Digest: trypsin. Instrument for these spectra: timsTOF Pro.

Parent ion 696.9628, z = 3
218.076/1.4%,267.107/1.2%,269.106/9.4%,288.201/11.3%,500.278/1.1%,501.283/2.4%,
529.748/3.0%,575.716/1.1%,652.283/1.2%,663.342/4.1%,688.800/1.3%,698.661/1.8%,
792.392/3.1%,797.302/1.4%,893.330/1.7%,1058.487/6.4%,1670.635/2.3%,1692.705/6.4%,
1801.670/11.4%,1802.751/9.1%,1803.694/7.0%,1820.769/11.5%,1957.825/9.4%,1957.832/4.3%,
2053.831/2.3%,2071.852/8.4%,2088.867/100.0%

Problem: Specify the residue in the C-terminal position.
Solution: Arginine, R.

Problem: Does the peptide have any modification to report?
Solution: No reportable modification.

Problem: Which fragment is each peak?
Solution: 288.20 y(2), 500.28 y(4), 663.34 y(5), 792.39 y(6), 1058.49 y(8), 529.75 y(8)^2+, 1692.71 y(13), 1820.77 y(14), 1957.83 y(15), 269.11 b(2), 1801.67 b(14), 1802.75 y(14)-18, 2088.87 precursor

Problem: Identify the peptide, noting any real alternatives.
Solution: MHQDFQEDEHEYPDIR
Certainty: 99%

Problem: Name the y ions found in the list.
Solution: y2, y4, y5, y6, y8, y13, y14 and y15.

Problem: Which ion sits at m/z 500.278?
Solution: At m/z 500.278 the ion is y(4), which denotes the last 4 residues (PDIR), charge 1+.

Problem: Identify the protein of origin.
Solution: Protein-S-isoprenylcysteine O-methyltransferase (STE14, P32584), residues 1 to 16.

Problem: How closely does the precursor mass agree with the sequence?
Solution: By calculation the m/z is 696.9620, which means an error of +1.1 ppm.